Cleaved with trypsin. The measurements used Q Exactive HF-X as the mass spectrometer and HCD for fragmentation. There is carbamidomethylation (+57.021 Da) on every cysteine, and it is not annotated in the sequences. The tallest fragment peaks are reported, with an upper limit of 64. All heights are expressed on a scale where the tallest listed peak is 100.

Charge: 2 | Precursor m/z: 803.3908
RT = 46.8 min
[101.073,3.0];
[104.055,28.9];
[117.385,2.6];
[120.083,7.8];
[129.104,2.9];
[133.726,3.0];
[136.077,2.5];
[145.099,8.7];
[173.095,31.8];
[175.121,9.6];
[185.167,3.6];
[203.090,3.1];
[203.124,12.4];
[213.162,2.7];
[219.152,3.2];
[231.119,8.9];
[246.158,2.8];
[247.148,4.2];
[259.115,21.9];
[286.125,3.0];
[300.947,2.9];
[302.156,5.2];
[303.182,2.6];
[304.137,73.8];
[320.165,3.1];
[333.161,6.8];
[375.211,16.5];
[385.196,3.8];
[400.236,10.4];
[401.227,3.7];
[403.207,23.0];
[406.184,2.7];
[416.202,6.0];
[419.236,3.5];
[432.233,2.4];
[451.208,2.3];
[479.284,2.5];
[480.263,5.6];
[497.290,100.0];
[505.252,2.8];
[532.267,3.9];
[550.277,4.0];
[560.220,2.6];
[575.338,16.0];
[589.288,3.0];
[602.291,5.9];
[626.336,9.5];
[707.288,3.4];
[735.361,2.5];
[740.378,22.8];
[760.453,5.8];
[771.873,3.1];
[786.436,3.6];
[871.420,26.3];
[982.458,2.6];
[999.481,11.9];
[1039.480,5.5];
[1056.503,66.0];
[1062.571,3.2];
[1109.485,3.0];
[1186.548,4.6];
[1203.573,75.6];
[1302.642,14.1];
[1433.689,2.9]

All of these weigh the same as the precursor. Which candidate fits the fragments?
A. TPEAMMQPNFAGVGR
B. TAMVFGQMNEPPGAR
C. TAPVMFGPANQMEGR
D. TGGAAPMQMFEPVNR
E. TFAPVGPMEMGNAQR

B, TAMVFGQMNEPPGAR. Matched ions (b and y): 1 for A, 20 for B, 3 for C, 1 for D and 3 for E.

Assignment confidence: near certain
Annotated peaks: 101.073 imm Q, 104.055 imm M, 120.083 imm F, 145.099 a2, 173.095 b2, 175.121 y1, 203.090 internal AM, 203.124 internal MV-CO, 219.152 internal VF-CO, 231.119 internal MV, 246.158 y2, 247.148 internal VF, 286.125 b3-H2O, 302.156 internal AMV, 303.182 y3, 304.137 b3, 333.161 internal FGQ, 375.211 a4, 385.196 b4-H2O, 400.236 y4, 403.207 b4, 432.233 internal VFGQ, 480.263 y5-NH3, 497.290 y5, 532.267 b5-H2O, 550.277 b5, 589.288 b6-H2O, 602.291 y11²⁺, 626.336 y6, 735.361 b7, 740.378 y7, 871.420 y8, 982.458 y9-NH3, 999.481 y9, 1039.480 y10-NH3, 1056.503 y10, 1109.485 b10, 1186.548 y11-NH3, 1203.573 y11, 1302.642 y12, 1433.689 y13